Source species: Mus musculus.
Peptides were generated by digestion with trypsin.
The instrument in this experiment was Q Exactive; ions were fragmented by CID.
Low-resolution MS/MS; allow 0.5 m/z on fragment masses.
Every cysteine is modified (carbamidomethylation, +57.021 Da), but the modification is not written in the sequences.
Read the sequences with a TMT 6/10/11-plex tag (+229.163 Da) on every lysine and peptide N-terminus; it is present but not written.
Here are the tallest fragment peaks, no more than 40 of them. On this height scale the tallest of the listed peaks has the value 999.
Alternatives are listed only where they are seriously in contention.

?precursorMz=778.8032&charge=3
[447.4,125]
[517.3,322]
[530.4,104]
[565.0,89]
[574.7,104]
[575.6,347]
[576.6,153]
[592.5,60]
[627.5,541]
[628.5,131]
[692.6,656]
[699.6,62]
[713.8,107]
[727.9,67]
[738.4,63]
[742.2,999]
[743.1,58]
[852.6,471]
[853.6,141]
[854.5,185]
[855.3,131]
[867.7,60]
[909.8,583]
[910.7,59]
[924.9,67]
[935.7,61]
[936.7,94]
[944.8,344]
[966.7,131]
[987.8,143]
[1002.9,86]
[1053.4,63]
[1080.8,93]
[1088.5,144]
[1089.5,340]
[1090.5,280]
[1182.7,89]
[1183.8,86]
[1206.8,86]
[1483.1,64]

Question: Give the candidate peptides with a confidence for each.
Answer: TADPIKVAEVPQPPGK
Confidence: almost certain

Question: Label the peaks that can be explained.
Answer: 517.3 -> b3, 530.4 -> y3, 574.7 -> y12^3, 592.5 -> b7^2, 627.5 -> y4, 628.5 -> y4 iso1, 692.6 -> b9^2, 699.6 -> a5, 738.4 -> y5-NH3, 742.2 -> b10^2, 852.6 -> y6, 853.6 -> y6 iso1, 854.5 -> b12^2, 909.8 -> y13^2, 1002.9 -> y15^2, 1080.8 -> y8, 1483.1 -> b10

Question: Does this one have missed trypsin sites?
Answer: It contains 1, located after K6.

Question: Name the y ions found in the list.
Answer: y3, y4, y6, y8, y12, y13 and y15.

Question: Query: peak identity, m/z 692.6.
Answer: The m/z 692.6 peak is b9^2, meaning the first 9 residues (TADPIKVAE), charge 2+.